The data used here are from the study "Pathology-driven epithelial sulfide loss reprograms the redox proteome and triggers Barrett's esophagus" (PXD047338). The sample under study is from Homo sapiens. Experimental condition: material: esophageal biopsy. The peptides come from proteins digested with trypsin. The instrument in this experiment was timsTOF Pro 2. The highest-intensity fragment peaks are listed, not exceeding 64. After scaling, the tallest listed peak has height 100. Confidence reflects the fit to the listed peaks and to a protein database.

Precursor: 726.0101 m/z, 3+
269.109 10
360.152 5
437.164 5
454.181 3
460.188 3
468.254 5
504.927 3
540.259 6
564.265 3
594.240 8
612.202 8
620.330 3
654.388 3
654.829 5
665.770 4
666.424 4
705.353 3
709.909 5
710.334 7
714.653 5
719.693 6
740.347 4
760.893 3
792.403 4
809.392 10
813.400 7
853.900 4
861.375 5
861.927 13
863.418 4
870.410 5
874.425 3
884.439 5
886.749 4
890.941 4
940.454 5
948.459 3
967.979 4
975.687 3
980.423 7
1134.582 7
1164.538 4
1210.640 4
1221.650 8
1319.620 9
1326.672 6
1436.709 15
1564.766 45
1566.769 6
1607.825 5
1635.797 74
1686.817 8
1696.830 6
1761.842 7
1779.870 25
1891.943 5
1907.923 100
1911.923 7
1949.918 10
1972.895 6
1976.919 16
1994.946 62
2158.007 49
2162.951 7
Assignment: RLLEGEDAHLSSQQASGQSY
Confidence in the match: high
Runners-up: none in contention
Modifications: none | Formula: C90H142N28O35 | Theoretical neutral mass: 2175.0192 Da | Precursor error: -4.9 ppm | Cleavages seen: 11 of 19 | From protein: Keratin, type I cytoskeletal 16 (KRT16, P08779) | Protein positions: 419-438 | Taxon: Homo sapiens | Peptide ends: one end was not made by the enzyme | Order not shown by the fragments: R1-D7, H9-L10
Fragment matches: 1907.923 (b18+); 1635.797 (b15+); 1994.946 (b19+); 1564.766 (b14+); 1779.870 (b17+); 1976.919 (b19-H2O+); 1436.709 (b13+); 861.927 (b16++); 809.392 (b15-H2O++); 269.109 (y2+); 594.240 (y6-H2O+); 813.400 (b7+); 1134.582 (b10+); 710.334 (b13-NH3++); 1761.842 (b17-H2O+); 884.439 (b8+); 360.152 (int. SGQS); 654.829 (b12++); 437.164 (y4-NH3+)